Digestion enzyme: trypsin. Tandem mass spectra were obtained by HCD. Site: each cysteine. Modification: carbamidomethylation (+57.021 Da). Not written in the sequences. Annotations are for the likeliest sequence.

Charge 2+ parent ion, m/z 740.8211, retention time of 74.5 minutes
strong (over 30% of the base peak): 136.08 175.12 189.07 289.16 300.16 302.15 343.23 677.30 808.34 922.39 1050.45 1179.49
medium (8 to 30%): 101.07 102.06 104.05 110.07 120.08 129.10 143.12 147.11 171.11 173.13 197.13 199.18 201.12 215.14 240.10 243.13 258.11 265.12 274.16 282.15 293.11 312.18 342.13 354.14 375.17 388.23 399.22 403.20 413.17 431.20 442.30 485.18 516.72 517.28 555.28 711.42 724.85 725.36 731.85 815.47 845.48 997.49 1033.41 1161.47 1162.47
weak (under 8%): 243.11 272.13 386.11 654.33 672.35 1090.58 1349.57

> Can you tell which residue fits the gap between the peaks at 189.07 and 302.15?
A gap of 113.08 fits leucine or isoleucine (L/I), residue mass 113.08.

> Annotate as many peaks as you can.
ion	m/z
y1 +R	175.12
y2 +N	289.16
y3 +V	388.23
y4 +E	517.28
y5 +C	677.30
y6 +M	808.34
y7 +N	922.39
y8 +Q	1050.45
y9 +E	1179.49
b2 +MG	189.07
b3 +I	302.15
b4 +E	431.20
y2-NH3	272.13
y8-NH3	1033.41
y8-H2O^2	516.72
y9-H2O	1161.47
a3	274.16
a4	403.20
int GI-CO	143.12
int GI	171.11
int IE-CO	215.14
int EQ-H2O	240.10
int QN	243.11
int IE	243.13
int EQ	258.11
int GIE-H2O	282.15
int GIE	300.16
immonium Q	101.07
immonium E	102.06
immonium M	104.05
y9-H2O M+1	1162.47

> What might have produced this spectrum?
1) MGIEQNMCEVNR, probability 0.99

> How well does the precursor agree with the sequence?
Using the theoretical m/z of 740.8207, one obtains an error of +0.5 ppm.

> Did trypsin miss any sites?
Zero missed sites.

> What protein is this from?
Serine-protein kinase ATM (ATM, Q13315), residues 557 to 568.

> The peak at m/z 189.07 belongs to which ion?
You are looking at b2 at m/z 189.07, which corresponds to the first 2 residues (MG), charge 1+.